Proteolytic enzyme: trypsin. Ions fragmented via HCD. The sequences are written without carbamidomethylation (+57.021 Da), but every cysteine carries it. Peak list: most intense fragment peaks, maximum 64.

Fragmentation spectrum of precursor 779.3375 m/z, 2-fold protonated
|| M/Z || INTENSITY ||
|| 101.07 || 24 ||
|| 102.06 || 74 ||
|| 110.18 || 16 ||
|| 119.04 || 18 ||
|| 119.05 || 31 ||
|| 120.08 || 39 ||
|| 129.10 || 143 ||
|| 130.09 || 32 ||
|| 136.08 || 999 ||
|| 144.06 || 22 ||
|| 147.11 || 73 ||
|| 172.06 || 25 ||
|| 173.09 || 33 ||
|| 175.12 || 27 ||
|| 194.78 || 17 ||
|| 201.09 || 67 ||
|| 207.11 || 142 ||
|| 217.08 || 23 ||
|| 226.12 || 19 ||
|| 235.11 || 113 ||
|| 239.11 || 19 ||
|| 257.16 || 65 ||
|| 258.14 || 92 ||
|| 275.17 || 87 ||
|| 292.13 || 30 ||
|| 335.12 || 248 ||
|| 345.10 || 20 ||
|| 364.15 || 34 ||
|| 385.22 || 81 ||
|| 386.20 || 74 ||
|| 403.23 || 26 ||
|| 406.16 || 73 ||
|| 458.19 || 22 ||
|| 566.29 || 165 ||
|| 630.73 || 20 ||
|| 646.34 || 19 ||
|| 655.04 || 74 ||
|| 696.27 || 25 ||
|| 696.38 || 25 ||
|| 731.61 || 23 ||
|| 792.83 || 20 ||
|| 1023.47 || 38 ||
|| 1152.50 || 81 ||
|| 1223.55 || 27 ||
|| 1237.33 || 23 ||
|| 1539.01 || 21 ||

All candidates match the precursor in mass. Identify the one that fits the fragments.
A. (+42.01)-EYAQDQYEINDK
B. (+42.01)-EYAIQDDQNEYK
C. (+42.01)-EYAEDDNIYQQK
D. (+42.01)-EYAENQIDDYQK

The answer is C. Matched b and y fragment ions: 6 for A, 6 for B, 10 for C and 8 for D.

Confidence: 0.99
Peaks accounted for:
  136.08 imm Y
  335.12 b(2)
  566.29 y(4)
  129.10 y(1)-H2O
  207.11 internal YA-CO
  235.11 internal YA
  258.14 y(2)-NH3
  275.17 y(2)
  385.22 y(3)-H2O
  1152.50 y(9)
  102.06 imm E
  386.20 y(3)-NH3
  406.16 b(3)
  147.11 y(1)
  201.09 internal AE
  257.16 y(2)-H2O
  1023.47 y(8)
  364.15 internal YAE
  173.09 internal AE-CO
  130.09 y(1)-NH3
  292.13 internal YQ
  1223.55 y(10)
  403.23 y(3)
  172.06 b(1)
  101.07 imm Q
  144.06 a(1)
  458.19 internal DDNI
  345.10 internal DDN